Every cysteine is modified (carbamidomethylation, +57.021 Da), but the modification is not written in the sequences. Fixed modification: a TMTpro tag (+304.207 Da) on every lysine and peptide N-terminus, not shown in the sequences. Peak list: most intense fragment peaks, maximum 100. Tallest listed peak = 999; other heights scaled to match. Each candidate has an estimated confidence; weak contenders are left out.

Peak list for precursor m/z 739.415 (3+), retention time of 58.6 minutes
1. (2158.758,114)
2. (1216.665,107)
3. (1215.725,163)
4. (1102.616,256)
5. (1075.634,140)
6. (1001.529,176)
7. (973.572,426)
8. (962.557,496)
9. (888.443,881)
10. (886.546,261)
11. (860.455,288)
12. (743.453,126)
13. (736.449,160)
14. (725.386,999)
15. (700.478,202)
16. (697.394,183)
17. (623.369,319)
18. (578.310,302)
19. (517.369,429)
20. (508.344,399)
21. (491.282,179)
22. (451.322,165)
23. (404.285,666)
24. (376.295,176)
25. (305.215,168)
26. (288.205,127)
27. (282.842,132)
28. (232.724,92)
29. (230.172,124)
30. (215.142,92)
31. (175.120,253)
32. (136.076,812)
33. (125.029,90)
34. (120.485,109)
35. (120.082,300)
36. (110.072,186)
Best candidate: ADSFYIIESGEVSILIR
Assignment confidence: very strong, 99%
Not ruled out: none close
Chemical formula: C95[13C]7H163N21[15N]2O31
Backbone bonds with an ion: 11 of 16
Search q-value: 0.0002
Source protein: cAMP-dependent protein kinase type II-alpha regulatory subunit (Prkar2a, P12367)
Residues: 292-308
Species: Mus musculus
Precursor neutral mass: 2215.223 Da
Stretches of unproven order: A1-D2, G10-E11, V12-L15
Labelled peaks:
120.082,imm. F
136.076,imm. Y
175.120,y1
288.205,y2
305.215,intact tag
491.282,b2
578.310,b3
700.478,y6
725.386,b4
860.455,a5
886.546,y8
888.443,b5
973.572,y9
1001.529,b6
1102.616,y10

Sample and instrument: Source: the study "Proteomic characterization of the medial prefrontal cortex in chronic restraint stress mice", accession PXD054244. Source species: Mus musculus. Sample conditions: material: medial prefrontal cortex. Digestion protease: trypsin. Measurements were performed with Orbitrap Fusion Lumos as the instrument.